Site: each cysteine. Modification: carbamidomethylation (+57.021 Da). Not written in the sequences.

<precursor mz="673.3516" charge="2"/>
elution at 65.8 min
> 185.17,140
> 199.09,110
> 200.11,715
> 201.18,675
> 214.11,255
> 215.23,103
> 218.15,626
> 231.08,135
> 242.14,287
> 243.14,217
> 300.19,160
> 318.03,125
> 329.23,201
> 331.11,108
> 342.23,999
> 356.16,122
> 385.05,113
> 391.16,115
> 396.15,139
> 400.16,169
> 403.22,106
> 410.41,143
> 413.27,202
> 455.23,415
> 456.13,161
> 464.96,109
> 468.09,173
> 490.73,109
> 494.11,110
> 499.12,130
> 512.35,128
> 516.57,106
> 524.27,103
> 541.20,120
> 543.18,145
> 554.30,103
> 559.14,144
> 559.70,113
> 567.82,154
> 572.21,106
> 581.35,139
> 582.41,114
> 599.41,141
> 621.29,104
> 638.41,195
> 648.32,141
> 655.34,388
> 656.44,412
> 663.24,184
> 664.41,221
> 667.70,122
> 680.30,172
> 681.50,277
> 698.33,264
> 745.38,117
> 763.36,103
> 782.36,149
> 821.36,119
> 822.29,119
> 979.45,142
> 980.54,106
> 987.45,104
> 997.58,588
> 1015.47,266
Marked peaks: 218.15 is y2 +QA | 331.11 is y3 +L | 648.32 is y6 +TES | 214.11 is b2 +VN | 342.23 is b3 +Q | 455.23 is b4 +I | 512.35 is b5 +G | 599.41 is b6 +S | 698.33 is b7 +V | 1015.47 is b10 +TES | 200.11 is y2-H2O | 400.16 is y4-H2O | 581.35 is b6-H2O | 680.30 is b7-H2O | 782.36 is b8-NH3 | 987.45 is y10-NH3 or a10 | 664.41 is precursor-H2O++ | 456.13 is b4 isotope
Hits:
1. VNQIGSVTESLQA	65%
2. VNQIGSVTESIQA	30%

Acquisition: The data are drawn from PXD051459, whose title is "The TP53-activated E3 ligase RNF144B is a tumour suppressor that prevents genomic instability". Organism of origin: Mus musculus. Sample conditions: material: oncogene-expressing (E1A, HRas G12V) mouse embryonic fibroblasts; genotype: control shRNA (Renilla); medium: DMEM with 10% FBS. Proteolysis was carried out with trypsin. The peptide ions were fragmented by HCD; the mass spectrometer was Orbitrap Eclipse. Fragments were measured at unit resolution, so match them within 0.5 m/z.